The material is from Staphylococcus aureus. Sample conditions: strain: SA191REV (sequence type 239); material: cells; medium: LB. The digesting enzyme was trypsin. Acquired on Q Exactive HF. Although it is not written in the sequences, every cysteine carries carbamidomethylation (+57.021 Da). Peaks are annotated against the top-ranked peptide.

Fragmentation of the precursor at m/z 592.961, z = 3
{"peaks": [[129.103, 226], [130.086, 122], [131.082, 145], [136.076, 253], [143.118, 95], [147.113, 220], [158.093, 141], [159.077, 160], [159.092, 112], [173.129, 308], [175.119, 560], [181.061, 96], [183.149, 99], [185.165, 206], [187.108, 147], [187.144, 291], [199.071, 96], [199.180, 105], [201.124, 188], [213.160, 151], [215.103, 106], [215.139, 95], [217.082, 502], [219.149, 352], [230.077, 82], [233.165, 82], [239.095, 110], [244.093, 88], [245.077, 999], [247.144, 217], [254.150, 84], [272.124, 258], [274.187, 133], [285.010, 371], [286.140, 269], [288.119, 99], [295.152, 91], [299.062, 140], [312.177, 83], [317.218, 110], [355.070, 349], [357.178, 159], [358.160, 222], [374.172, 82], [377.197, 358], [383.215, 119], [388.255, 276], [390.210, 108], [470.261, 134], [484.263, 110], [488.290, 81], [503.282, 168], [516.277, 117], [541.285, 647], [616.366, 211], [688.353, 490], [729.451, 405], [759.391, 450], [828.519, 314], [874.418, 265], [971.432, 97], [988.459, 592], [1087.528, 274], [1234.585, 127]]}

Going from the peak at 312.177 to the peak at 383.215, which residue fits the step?
The interval measures 71.038 and matches alanine (A), residue mass 71.037.

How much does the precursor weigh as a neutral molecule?
Applying (m/z − 1.00728) × 3 yields 1775.861 Da.

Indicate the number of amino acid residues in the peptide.
17 residues long.

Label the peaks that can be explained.
131.082 → a2
158.093 → y1-NH3
159.077 → b2
175.119 → y1
254.150 → b3-H2O
272.124 → GDV internal
286.140 → LGD internal
295.152 → y2-NH3
312.177 → y2
383.215 → y3
484.263 → y4
541.285 → y5
688.353 → y6
759.391 → y7
874.418 → y8
971.432 → y9-NH3
988.459 → y9
1087.528 → y10

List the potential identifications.
ASLGDVFVNDAFGTAHR
Assignment confidence: 0.99

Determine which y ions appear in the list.
y1, y2, y3, y4, y5, y6, y7, y8, y9 and y10.